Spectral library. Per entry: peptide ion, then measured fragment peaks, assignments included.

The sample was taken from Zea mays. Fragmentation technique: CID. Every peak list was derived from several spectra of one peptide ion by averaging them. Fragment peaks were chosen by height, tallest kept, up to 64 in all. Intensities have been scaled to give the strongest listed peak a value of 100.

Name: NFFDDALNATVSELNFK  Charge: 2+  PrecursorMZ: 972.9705
262.111 | 22 b2
409.179 | 48 b3
521.300 | 23 y4
524.209 | 32 b4
525.202 | 26
535.177 | 14
573.333 | 16
601.331 | 34
621.216 | 15 b5-H2O
622.201 | 16 b5-NH3
639.232 | 16 b5
640.234 | 26
650.338 | 19 y5
671.275 | 14
673.839 | 12
674.347 | 17
676.280 | 16
695.408 | 68
696.399 | 24
709.861 | 19
710.268 | 54 b6
723.327 | 22
729.876 | 15
737.370 | 100 y6
761.335 | 24
775.315 | 15
779.288 | 11
795.362 | 22 a7
806.320 | 24 b7-NH3
815.325 | 15
815.834 | 23
822.384 | 25
823.354 | 35 b7
824.354 | 37 b7 isotope
836.439 | 48 y7
843.399 | 18
847.377 | 36
866.438 | 17
893.428 | 18
910.387 | 8
937.483 | 75 y8
944.404 | 9
960.448 | 17
963.958 | 30 precursor-H2O++
964.443 | 48 precursor-NH3++
974.908 | 57
975.389 | 25
977.479 | 33
1008.430 | 37 b9
1008.520 | 38 y9
1015.227 | 37
1031.494 | 30
1033.500 | 22
1102.535 | 31
1122.565 | 62 y10
1191.526 | 15 b11-NH3
1208.559 | 10 b11
1214.652 | 17
1235.648 | 37 y11
1246.632 | 11
1306.678 | 16 y12
1343.666 | 23
1344.685 | 20
1345.673 | 30
Probability: 0.99

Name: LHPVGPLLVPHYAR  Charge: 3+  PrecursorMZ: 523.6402
190.131 | 3
223.151 | 4 a2
234.118 | 5
251.146 | 11 b2
339.229 | 4
353.251 | 4
367.223 | 3 int VGPL
377.211 | 2
381.244 | 4 int GPLL
394.170 | 3
409.215 | 9 y3
436.277 | 3
447.264 | 3 b4
452.316 | 5
464.280 | 7 int PVGPL
471.777 | 11
477.315 | 2
504.284 | 11 b5
529.242 | 2 y4-NH3
530.246 | 2
533.304 | 3 y9++
546.268 | 10 y4
549.365 | 7
561.814 | 6 y10++
563.304 | 4
578.365 | 5
584.333 | 2
601.330 | 4 b6
609.331 | 4
616.841 | 2
625.311 | 2
626.293 | 14 y5-NH3
626.356 | 3
643.321 | 100 y5
644.362 | 15
645.374 | 7
649.432 | 2
659.871 | 16 y12++
677.393 | 3
677.433 | 2
678.398 | 3
686.428 | 4
688.441 | 4
715.427 | 8
742.388 | 30 y6
744.384 | 5
757.449 | 16
759.681 | 2
774.458 | 4
775.457 | 6
776.468 | 7
789.375 | 5
799.512 | 5 a8
827.500 | 12 b8
855.473 | 16 y7
874.531 | 3
875.536 | 4
942.544 | 3
968.557 | 4 y8
969.546 | 9
1065.613 | 8 y9
1122.629 | 18 y10
1221.696 | 3 y11
Probability: 0.99